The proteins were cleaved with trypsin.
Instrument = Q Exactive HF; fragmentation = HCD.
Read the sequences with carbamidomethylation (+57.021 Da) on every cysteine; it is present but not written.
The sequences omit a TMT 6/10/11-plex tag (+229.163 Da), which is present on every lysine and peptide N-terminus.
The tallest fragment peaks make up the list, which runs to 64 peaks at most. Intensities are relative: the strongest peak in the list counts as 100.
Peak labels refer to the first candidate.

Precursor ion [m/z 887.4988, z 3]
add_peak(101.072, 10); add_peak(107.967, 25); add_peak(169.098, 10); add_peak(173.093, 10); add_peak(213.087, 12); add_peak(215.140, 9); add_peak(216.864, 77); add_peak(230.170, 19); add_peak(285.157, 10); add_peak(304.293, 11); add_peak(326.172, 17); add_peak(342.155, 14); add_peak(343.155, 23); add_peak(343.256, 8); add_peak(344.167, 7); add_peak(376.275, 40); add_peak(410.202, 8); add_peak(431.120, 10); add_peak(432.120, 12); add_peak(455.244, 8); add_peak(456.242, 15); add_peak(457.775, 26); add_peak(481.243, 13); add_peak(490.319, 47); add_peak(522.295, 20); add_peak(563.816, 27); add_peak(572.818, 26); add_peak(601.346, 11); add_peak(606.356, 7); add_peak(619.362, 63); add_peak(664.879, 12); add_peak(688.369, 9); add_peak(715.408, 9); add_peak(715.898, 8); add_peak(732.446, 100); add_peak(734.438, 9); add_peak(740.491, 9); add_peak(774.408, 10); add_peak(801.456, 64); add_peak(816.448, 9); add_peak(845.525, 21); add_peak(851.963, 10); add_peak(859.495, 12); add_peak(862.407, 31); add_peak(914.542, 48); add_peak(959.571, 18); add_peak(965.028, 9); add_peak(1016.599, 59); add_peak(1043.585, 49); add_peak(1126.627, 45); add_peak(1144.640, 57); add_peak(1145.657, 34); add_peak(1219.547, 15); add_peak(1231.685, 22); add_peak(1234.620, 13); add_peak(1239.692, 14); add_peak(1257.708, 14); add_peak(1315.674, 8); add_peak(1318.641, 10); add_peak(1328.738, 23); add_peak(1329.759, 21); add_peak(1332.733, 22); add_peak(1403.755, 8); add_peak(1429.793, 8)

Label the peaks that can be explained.
376.275 (y1 +K), 490.319 (y2 +N), 619.362 (y3 +E), 732.446 (y4 +L), 845.525 (y5 +I), 959.571 (y6 +N), 1016.599 (y7 +G), 572.818 (y8^2+ +Q), 1231.685 (y9 +S), 1332.733 (y10 +T), 1403.755 (y11 +A), 343.256 (b1 +L), 601.346 (b3 +EE), 688.369 (b4 +S), 801.456 (b5 +L), 914.542 (b6 +L), 1043.585 (b7 +E), 1144.640 (b8 +T), 1257.708 (b9 +L), 1328.738 (b10 +A), 1429.793 (b11 +T), 715.408 (y4-17), 563.816 (y8-18^2+), 1126.627 (b8-18), 1239.692 (b9-18), 173.093 (internal AT), 215.140 (internal TL), 285.157 (internal GNI), 101.072 (Imm-Q), 230.170 (cleaved tag)

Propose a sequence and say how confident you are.
LEESLLETLATSQGNILENK (99%)

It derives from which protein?
Cytoplasmic dynein 2 heavy chain 1 (Dync2h1, Q9JJ79), residues 3435 to 3454.

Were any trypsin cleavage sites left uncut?
The peptide contains none.

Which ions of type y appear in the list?
y1, y2, y3, y4, y5, y6, y7, y8, y9, y10 and y11.